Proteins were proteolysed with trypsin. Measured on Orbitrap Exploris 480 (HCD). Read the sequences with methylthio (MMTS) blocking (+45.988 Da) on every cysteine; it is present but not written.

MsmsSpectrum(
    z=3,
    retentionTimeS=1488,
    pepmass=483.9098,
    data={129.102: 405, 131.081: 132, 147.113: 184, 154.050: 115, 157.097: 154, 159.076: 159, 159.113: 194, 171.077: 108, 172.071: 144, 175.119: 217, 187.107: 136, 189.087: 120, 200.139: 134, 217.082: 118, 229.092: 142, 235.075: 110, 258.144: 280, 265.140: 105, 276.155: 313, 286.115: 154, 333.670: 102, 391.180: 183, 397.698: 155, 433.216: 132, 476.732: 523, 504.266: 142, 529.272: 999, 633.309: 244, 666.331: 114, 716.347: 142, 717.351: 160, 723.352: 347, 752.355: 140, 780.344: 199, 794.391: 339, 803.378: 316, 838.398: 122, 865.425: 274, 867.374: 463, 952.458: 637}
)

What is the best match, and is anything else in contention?
VGNNISAAGHPQER, very strong, 99%

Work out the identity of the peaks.
ion	m/z
y(1)	175.119
y(4)	529.272
y(4)++	265.140
y(5)	666.331
y(5)++	333.670
y(6)	723.352
y(7)	794.391
y(7)++	397.698
y(8)	865.425
y(8)++	433.216
y(9)	952.458
y(9)++	476.732
b(2)	157.097
a(2)	129.102
internal SA-CO	131.081
internal SA	159.076
internal GN	172.071
internal NN	229.092
internal GNN	286.115